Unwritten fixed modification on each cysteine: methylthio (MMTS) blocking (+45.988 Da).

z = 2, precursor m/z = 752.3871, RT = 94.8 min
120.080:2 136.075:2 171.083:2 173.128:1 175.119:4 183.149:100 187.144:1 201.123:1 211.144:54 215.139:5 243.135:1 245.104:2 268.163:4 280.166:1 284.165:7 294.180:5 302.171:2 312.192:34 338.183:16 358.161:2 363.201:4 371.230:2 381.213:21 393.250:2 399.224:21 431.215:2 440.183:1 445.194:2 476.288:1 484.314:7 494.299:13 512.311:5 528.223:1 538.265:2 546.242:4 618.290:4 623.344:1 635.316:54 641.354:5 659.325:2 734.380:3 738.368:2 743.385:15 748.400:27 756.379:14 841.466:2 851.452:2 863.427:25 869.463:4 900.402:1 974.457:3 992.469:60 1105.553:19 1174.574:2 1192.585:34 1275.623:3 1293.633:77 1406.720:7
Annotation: Imm-Y = 136.08, int SI-CO = 173.13, y1 = 175.12, a2 = 183.15, int IT-CO = 187.14, int SI = 201.12, b2 = 211.14, int IT = 215.14, int IE = 243.14, b3-H2O = 294.18, int ITS = 302.17, b3 = 312.19, y2 = 338.18, int IED = 358.16, a4 = 371.23, b4-H2O = 381.21, b4 = 399.22, int TSIE = 431.22, int SIED = 445.19, a5 = 484.31, b5-H2O = 494.30, b5 = 512.31, y4 = 538.27, y5-NH3 = 618.29, b6-H2O = 623.34, y5 = 635.32, b6 = 641.35, b7-H2O = 738.37, prec-H2O²⁺ = 743.39, y6 = 748.40, b7 = 756.38, a8 = 841.47, b8-H2O = 851.45, y7 = 863.43, b8 = 869.46, y8-H2O = 974.46, y8 = 992.47, y9 = 1105.55, y10-H2O = 1174.57, y10 = 1192.59, y11-H2O = 1275.62, y11 = 1293.63, y12 = 1406.72
Candidates:
* PITSIEDIPAEYR [almost certain, 99%]
Calculated mass: 1502.7617 Da
Precursor error: -1.3 ppm
Bonds covered: 11 of 12
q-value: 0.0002
Source protein: Fatty-acid and retinol-binding protein 1 (HPBE_LOCUS23575, A0A183GLK6)
Residues: 19-31
Precursor neutral mass: 1502.760 Da

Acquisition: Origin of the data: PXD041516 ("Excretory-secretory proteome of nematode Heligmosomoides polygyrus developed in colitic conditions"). The sample is from Heligmosomoides polygyrus bakeri. Sample conditions: material: excretory-secretory products; time: L4 stage (6 days post infection). Proteins were subjected to digestion with trypsin. The experiment used LTQ Orbitrap Elite as its mass spectrometer.